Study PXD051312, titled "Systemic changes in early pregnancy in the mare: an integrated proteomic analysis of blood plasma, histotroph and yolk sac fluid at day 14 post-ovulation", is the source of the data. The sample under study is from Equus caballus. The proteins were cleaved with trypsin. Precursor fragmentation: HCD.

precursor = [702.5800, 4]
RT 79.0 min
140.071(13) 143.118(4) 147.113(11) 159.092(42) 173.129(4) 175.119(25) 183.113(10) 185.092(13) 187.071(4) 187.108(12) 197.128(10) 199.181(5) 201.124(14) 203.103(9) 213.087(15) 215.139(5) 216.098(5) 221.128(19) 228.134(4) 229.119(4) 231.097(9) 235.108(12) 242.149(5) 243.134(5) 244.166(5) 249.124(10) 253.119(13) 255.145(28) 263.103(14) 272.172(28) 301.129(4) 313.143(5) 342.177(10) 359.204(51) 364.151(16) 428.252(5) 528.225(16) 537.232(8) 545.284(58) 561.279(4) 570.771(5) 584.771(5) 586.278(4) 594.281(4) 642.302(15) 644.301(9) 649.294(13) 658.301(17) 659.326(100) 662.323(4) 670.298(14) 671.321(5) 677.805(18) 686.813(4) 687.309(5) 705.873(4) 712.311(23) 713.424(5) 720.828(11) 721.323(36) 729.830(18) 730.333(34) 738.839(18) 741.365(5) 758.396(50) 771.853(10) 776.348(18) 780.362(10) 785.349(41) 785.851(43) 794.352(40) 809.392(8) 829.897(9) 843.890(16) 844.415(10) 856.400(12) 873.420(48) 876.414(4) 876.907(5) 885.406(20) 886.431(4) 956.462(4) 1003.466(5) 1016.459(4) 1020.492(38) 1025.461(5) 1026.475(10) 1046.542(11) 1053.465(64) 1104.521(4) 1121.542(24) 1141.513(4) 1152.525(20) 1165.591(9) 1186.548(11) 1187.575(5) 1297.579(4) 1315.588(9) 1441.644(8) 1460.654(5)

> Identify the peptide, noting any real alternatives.
ETADSFHREIEGSQVTFDVNWSPR
Confidence: confident, 99%
Alternative assignments: none

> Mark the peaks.
159.092 immonium W; 173.129 int VT-CO; 175.119 y1; 183.113 int VT-H2O; 185.092 int SP; 187.071 int AD; 201.124 int VT; 203.103 a2; 213.087 b2-H2O; 215.139 int EI-CO; 216.098 int SQ; 221.128 int TF-CO; 228.134 int QV; 231.097 b2; 235.108 int SF; 243.134 int EI; 249.124 int TF; 255.145 y2-NH3; 263.103 int FD; 272.172 y2; 301.129 int NW; 342.177 y3-NH3; 359.204 y3; 364.151 int TFD; 528.225 b9-H2O++; 537.232 b9++; 545.284 y4; 561.279 y9++; 584.771 b10-H2O++; 642.302 y5-NH3; 649.294 b11-H2O++; 658.301 b11++; 659.326 y5; 677.805 b12-H2O++; 686.813 b12++; 687.309 b12++ iso1; 721.323 b13-H2O++; 730.333 b13++; 741.365 y6-NH3; 758.396 y6; 785.349 b14-H2O++; 785.851 b14-NH3++; 794.352 b14++; 843.890 b15++; 856.400 y7-NH3; 873.420 y7; 885.406 b16-H2O++; 1003.466 y8-NH3; 1016.459 b18-H2O++; 1020.492 y8; 1025.461 b18++; 1104.521 y9-NH3; 1121.542 y9; 1186.548 b10; 1187.575 y20-NH3++; 1297.579 b11-H2O; 1315.588 b11; 1441.644 b13-H2O

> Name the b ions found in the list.
b2, b9, b10, b11, b12, b13, b14, b15 and b18.

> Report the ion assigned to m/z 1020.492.
The ion observed at m/z 1020.492 is y8. It represents the last 8 residues (FDVNWSPR), charge 1+.

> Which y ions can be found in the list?
y1, y2, y3, y4, y5, y6, y7, y8 and y9.